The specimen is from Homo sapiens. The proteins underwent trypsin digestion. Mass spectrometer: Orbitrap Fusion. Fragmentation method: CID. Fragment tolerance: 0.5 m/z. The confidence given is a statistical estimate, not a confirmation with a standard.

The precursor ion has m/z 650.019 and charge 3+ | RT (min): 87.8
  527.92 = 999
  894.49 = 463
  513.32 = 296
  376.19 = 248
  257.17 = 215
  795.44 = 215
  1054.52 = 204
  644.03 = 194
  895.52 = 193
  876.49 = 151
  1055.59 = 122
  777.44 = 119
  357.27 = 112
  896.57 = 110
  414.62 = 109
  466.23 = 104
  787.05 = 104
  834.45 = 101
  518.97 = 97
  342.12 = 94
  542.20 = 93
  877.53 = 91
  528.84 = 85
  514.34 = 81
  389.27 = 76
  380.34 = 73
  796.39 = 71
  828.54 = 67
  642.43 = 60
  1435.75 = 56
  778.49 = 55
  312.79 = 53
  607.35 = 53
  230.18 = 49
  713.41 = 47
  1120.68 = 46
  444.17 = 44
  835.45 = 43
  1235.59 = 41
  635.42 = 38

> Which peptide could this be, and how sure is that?
(+229.16)-TLYSTVPEDAEHK(+229.16) (prob. 0.99)

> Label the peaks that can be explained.
257.17 → y2^2+
357.27 → y4^2+
376.19 → y1
414.62 → y5^2+
444.17 → b2
513.32 → y2
514.34 → y2 isotope
518.97 → y7-H2O^2+
527.92 → y7^2+
607.35 → b3
642.43 → y3
644.03 → prec-H2O^3+
713.41 → y4
777.44 → b5-H2O
778.49 → b5-H2O isotope
787.05 → b12^2+
795.44 → b5
796.39 → b5 isotope
828.54 → y5
876.49 → b6-H2O
877.53 → b6-H2O isotope
894.49 → b6
895.52 → b6 isotope
1054.52 → y7
1055.59 → y7 isotope
1120.68 → b8
1235.59 → b9
1435.75 → b11

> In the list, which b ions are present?
b2, b3, b5, b6, b8, b9, b11 and b12.

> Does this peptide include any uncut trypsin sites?
No, none.

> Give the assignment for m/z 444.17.
The ion b2 gives the peak at m/z 444.17; it corresponds to the first 2 residues (TL), charge 1+.